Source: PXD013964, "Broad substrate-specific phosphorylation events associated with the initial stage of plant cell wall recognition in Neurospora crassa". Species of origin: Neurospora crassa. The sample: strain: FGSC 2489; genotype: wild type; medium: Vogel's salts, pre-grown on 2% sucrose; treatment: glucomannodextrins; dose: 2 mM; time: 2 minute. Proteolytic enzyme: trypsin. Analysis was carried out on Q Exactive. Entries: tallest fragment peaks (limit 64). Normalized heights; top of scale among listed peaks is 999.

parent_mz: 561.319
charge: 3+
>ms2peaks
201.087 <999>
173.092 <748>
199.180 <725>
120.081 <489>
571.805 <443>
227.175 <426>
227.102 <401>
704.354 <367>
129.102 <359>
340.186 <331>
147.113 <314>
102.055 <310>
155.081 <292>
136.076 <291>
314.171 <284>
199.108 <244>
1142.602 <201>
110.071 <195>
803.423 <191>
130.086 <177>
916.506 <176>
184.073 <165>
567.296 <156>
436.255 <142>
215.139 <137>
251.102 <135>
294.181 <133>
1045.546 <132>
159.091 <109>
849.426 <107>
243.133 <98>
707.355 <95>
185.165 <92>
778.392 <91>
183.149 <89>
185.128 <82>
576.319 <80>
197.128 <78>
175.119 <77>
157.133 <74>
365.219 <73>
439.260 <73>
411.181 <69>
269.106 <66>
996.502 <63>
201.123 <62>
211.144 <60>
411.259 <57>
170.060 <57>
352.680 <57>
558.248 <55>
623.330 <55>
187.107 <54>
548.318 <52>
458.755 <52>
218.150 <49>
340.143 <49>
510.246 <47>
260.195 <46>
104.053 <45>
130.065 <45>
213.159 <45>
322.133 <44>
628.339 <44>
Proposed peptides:
1) AELILPELVHMAAFK: 0.99
PTMs: none; Share of listed intensity explained: 79%; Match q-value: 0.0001; Source protein: Mitochondrial-processing peptidase subunit alpha (mpp, P23955); Protein positions: 183-197; Organism: Neurospora crassa; Observed mass: 1680.935 Da
Ion assignments: [(147.113, "y(1)"), (294.181, "y(2)"), (365.219, "y(3)"), (436.255, "y(4)"), (567.296, "y(5)"), (704.354, "y(6)"), (352.680, "y(6)^2+"), (803.423, "y(7)"), (916.506, "y(8)"), (458.755, "y(8)^2+"), (1045.546, "y(9)"), (1142.602, "y(10)"), (571.805, "y(10)^2+"), (201.087, "b(2)"), (314.171, "b(3)"), (129.102, "y(1)-H2O"), (130.086, "y(1)-NH3"), (173.092, "a(2)"), (183.149, "internal-LP-CO"), (185.165, "internal-LV-CO"), (199.108, "internal-PE-CO"), (199.180, "internal-LI-CO"), (211.144, "internal-LP"), (213.159, "internal-LV"), (215.139, "internal-EL-CO"), (227.102, "internal-PE"), (227.175, "internal-LI"), (243.133, "internal-EL"), (269.106, "internal-HM"), (340.143, "internal-HMA"), (340.186, "internal-LPE"), (411.181, "internal-HMAA"), (707.355, "internal-PELVHM"), (102.055, "imm. E"), (104.053, "imm. M"), (110.071, "imm. H"), (120.081, "imm. F")]